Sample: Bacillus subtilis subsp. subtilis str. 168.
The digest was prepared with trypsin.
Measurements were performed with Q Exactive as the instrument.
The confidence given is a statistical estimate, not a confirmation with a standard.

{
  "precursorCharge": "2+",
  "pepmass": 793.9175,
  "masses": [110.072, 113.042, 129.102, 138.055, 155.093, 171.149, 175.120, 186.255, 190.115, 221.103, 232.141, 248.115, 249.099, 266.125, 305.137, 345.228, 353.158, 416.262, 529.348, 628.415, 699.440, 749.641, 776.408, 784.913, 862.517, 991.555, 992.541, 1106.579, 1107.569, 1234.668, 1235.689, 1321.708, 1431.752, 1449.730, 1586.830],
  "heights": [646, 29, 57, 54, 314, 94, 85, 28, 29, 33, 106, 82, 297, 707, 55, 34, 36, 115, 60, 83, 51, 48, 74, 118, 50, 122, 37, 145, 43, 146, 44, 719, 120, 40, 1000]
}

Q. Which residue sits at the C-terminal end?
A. Arginine, symbol R.

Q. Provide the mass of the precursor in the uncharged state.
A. First m/z − 1.00728, then × 2: 1585.820 Da.

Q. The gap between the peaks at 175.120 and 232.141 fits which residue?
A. Difference 57.021, in line with glycine (G) (residue mass 57.021).

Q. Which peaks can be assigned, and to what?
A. [(175.120, "y1 +R"), (232.141, "y2 +G"), (345.228, "y3 +I"), (416.262, "y4 +A"), (529.348, "y5 +I"), (628.415, "y6 +V"), (699.440, "y7 +A"), (862.517, "y8 +Y"), (991.555, "y9 +E"), (1106.579, "y10 +D"), (1234.668, "y11 +K"), (1321.708, "y12 +S"), (266.125, "b2 +HQ"), (353.158, "b3 +S"), (1431.752, "y13-18"), (248.115, "b2-18"), (249.099, "b2-17"), (784.913, "parent-18^2"), (1586.830, "parent"), (110.072, "immonium H")]

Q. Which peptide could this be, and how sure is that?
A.
- HQSKDEYAVIAIGR (confidence 99%)

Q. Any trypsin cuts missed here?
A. Yes, 1: after K4.

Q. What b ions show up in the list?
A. b2 and b3.

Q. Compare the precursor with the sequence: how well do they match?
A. The error is -0.5 ppm, given a calculated m/z of 793.9179.